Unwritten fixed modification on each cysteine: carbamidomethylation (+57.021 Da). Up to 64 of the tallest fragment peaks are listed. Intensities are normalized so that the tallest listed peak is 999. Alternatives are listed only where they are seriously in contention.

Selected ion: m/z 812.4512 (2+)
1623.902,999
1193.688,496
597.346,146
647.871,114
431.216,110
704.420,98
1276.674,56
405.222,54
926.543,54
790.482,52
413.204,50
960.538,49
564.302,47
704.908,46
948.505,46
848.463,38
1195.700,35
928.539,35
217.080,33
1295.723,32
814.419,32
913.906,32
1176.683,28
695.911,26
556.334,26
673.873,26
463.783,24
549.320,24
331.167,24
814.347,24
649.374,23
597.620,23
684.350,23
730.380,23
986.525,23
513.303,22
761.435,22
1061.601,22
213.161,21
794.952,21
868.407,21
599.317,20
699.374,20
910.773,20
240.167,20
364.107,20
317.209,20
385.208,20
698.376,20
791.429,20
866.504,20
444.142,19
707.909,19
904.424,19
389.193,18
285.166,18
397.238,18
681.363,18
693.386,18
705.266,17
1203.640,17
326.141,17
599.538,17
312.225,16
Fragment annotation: 926.54 is y8, 513.30 is y9++, 1193.69 is y11, 597.35 is y11++, 647.87 is y12++, 704.42 is y13++, 217.08 is b2, 431.22 is b4, 698.38 is b7, 948.51 is b9, 1061.60 is b10, 1176.68 is y11-NH3, 695.91 is y13-NH3++, 413.20 is b4-H2O, 730.38 is b14-H2O++, 1623.90 is p, 405.22 is int. PAVH
Likeliest peptide: TN[Deamidated]ITPAVHIITDLSK (strong, 90%)
Elemental formula: C72H122N18O24; Mass error: -0.1 ppm; Explained intensity: 66%; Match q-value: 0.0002; Order not fixed by the main ion series: T1-N2, P5-A6, H8-I9, T11-K15

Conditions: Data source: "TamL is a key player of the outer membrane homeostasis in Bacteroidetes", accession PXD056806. The biological source of the sample is Flavobacterium johnsoniae. Sample conditions: medium: CYE medium. Digestion protease: trypsin. Acquisition was done on timsTOF Pro.